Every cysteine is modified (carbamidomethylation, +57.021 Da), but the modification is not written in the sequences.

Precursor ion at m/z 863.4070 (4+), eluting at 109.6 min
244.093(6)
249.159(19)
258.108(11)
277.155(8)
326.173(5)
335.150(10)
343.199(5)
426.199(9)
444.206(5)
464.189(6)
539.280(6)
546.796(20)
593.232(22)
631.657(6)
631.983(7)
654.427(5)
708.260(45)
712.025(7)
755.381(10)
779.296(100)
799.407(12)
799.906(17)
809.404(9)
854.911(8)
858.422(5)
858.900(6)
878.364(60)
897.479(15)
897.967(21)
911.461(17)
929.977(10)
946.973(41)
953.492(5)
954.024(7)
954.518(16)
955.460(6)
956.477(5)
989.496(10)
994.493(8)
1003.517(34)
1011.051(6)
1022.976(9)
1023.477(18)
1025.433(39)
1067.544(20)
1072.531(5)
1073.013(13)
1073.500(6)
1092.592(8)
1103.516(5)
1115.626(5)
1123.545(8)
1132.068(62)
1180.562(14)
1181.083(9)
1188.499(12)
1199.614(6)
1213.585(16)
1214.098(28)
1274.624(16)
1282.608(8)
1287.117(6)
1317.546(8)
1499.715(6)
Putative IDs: {"LYSEEKPQEAVPHLEAALQEYFVADEECR": 0.99}
Modifications: only the fixed ones
Formula: C152H228N38O52S
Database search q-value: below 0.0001
Order taken from the database: L1-Y2, S3-V11, P12-A16, C28-R29
Assignments:
y6+	779.296
b20++	1132.068
y7+	878.364
y5+	708.260
b17++	946.973
y8+	1025.433
b18++	1003.517
y4+	593.232
b19++	1067.544
a2+	249.159
b16++	911.461
b11+	1274.624
b21++	1213.585
y9+	1188.499
internal QE	258.108
y2+	335.150
internal PQEA	426.199
b21+++	809.404
b18-H2O++	994.493
b2+	277.155
y10+	1317.546
b20-NH3++	1123.545
b19+++	712.025
precursor-H2O++++	858.900
b22++	1287.117
b17+++	631.657
y3+	464.189
b22+++	858.422

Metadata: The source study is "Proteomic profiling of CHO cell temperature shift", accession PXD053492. Sample from Cricetulus griseus. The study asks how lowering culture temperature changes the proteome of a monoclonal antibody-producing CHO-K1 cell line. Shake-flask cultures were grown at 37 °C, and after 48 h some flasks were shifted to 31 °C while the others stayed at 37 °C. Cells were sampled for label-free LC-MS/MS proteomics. Conditions of this sample: strain: CHO-K1 (monoclonal antibody producing); material: cells; medium: SFM-II; treatment: 37 °C (no shift). Cleaved with trypsin. Precursors were fragmented using HCD; instrument: Orbitrap Eclipse.